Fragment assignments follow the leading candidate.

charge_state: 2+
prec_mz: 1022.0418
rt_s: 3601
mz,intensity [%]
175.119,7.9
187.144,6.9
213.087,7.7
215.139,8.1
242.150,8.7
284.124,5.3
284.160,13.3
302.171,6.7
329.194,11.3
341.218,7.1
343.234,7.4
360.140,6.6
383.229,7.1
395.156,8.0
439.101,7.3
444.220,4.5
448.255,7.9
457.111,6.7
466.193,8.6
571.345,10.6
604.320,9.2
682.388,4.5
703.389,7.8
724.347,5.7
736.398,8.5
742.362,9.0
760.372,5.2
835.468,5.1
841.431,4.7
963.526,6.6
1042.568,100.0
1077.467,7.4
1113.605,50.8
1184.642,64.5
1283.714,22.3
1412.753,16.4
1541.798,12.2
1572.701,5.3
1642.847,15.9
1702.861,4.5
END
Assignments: 175.119 y(1) +R, 604.320 y(5), 703.389 y(6) +V, 1042.568 y(9) +PLE, 1113.605 y(10) +A, 1184.642 y(11) +A, 1283.714 y(12) +V, 1412.753 y(13) +E, 1541.798 y(14) +E, 1642.847 y(15) +T, 215.139 b(2) +TL, 302.171 b(3) +S, 760.372 b(7), 284.160 b(3)-H2O, 383.229 b(4)-H2O, 742.362 b(7)-H2O, 841.431 b(8)-H2O, 187.144 a(2), 242.150 internal VAA, 360.140 internal TEE
Possible peptides:
1) TLSVTEEVAAPLEVGSWVR	0.99
Calculated monoisotopic mass: 2042.0684 Da
Share of listed intensity explained: 73%
Backbone bonds with an ion: 12 of 18
From protein: Sulfate adenylyltransferase (sat, P74241)
Location: 88-106
Protein's organism: Synechocystis sp.
Peptide ends: one end was not made by the enzyme

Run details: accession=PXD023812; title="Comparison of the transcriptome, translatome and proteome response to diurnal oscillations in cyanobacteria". Biological source: Synechocystis sp. PCC 6803 substr. GT-I. Conditions of this sample: strain: PCC 6803 substrain GT-I; material: cells; medium: BG-11; setting: turbidostat photobioreactor, artificial day-night light regime, 7% CO2. The sample was digested using trypsin. Acquisition: HCD on Q Exactive HF.